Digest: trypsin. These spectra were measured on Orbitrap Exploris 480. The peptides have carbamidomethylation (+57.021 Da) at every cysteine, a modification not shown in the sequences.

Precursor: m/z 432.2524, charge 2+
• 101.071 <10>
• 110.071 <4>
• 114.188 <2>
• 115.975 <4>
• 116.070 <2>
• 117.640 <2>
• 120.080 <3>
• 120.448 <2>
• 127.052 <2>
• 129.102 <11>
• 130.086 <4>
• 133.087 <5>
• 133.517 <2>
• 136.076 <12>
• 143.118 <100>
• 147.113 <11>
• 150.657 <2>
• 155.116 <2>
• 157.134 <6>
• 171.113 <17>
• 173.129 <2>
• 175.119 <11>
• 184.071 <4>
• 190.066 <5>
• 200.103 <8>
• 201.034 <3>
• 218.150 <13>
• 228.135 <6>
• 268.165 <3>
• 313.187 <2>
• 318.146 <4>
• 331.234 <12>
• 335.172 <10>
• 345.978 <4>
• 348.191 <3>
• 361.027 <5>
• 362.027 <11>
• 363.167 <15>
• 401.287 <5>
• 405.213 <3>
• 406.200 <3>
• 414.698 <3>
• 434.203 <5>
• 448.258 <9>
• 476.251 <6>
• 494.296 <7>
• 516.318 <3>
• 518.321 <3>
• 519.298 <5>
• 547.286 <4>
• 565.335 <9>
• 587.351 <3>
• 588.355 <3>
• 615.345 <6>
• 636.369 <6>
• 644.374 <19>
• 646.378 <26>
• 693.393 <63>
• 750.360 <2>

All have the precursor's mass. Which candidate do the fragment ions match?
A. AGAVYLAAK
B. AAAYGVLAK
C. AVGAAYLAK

Best fit: C

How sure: secure
What each peak is:
143.118: a(2)
693.393: y(7)
171.113: b(2)
363.167: int GAAY
218.150: y(2)
136.076: immonium Y
331.234: y(3)
147.113: y(1)
129.102: y(1)-H2O
565.335: y(5)
200.103: int GAA
494.296: y(4)
228.135: b(3)
636.369: y(6)
130.086: y(1)-NH3
348.191: int AYL